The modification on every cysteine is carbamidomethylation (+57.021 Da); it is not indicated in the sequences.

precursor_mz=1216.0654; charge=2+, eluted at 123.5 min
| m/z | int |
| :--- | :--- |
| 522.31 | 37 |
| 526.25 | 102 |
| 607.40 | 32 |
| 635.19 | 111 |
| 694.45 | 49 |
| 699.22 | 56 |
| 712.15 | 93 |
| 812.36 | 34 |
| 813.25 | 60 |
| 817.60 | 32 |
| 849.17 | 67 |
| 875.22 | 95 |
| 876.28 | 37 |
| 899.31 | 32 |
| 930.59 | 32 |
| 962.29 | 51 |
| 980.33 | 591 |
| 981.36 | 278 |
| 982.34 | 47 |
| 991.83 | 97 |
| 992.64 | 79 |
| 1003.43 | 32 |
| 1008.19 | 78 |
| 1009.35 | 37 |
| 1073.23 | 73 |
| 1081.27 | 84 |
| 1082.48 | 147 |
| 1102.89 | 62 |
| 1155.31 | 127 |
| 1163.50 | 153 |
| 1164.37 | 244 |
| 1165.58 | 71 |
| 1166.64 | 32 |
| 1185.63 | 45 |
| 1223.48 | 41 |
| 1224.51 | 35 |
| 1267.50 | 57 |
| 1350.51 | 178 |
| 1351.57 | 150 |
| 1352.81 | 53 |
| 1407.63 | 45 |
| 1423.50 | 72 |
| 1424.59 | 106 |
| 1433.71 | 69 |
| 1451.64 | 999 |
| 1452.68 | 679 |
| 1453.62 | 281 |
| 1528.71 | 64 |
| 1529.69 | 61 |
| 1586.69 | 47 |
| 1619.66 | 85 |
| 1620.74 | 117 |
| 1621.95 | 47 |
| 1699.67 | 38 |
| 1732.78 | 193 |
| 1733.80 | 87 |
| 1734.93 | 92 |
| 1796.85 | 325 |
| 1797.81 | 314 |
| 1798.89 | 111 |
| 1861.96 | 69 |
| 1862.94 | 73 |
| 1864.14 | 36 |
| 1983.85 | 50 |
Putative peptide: DIGYWPLYRWTPALEDGEYS (0.99)
Elemental formula: C115H155N25O34
Cleavages seen: 12 of 19
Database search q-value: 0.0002
Protein's organism: Schizosaccharomyces pombe
Residues the ladder does not order: D1-Y4, P12-A13, D16-Y19
Peak identities:
b11+ 1451.64
b11+ isotope 1452.68
y9+ 980.33
y15+ 1796.85
y15+ isotope 1797.81
y9+ isotope 981.36
b9+ 1164.37
b14+ 1732.78
b10+ 1350.51
b19++ 1163.50
b10+ isotope 1351.57
b5+ 635.19
y16++ 991.83
y12++ 712.15
b14+ isotope 1733.80
b13+ 1619.66
y10+ 1081.27
b15+ isotope 1862.94
y12+ 1423.50
b11-H2O+ 1433.71
b15+ 1861.96
y11+ 1267.50
y6+ 699.22
y9-H2O+ 962.29
y13+ 1586.69
y14+ 1699.67
y7+ 812.36

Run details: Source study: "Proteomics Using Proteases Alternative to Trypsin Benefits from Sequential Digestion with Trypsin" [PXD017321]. The sample is from Schizosaccharomyces pombe OY26. Experimental condition: strain: oy26; material: whole cell lysate; extract: in-gel digest with AspN. The enzyme used for digestion was Asp-N. Which instrument and fragmentation? LTQ Orbitrap Elite and CID. Fragment tolerance: 0.5 m/z.